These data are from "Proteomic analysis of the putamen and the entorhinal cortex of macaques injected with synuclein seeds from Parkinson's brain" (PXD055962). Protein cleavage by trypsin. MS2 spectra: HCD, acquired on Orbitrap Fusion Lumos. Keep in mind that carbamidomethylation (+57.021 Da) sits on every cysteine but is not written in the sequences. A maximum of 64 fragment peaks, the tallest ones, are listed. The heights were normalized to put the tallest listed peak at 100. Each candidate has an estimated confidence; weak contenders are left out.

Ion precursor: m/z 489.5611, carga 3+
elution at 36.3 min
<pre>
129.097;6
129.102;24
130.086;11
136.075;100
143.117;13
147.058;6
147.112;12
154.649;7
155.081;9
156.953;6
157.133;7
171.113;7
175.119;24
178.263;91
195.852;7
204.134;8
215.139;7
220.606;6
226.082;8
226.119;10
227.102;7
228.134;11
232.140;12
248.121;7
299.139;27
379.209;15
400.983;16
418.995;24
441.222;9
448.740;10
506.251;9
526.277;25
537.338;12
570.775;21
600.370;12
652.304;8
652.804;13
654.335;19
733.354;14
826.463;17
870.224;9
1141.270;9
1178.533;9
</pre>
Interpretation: YYEDNKQFFGR [very strong]
Modifications: none | Chemical formula: C68H91N17O20 | Calculated monoisotopic mass: 1465.6626 Da | Matched intensity: 41% | Backbone bonds with an ion: 9 of 10 | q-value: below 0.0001 | Protein: NADH dehydrogenase [ubiquinone] 1 alpha subcomplex subunit 12 (NDUFA12, A0A096N2Y0) | Protein positions: 48-58 | Observed mass: 1465.661 Da | Residues the ladder does not order: N5-K6
Assigned peaks:
mz,ion
136.075,Y immonium
175.119,y1
232.140,y2
299.139,a2
379.209,y3
448.740,y7++
506.251,y8++
526.277,y4
570.775,y9++
652.304,y10++
652.804,y10++ isotope
654.335,y5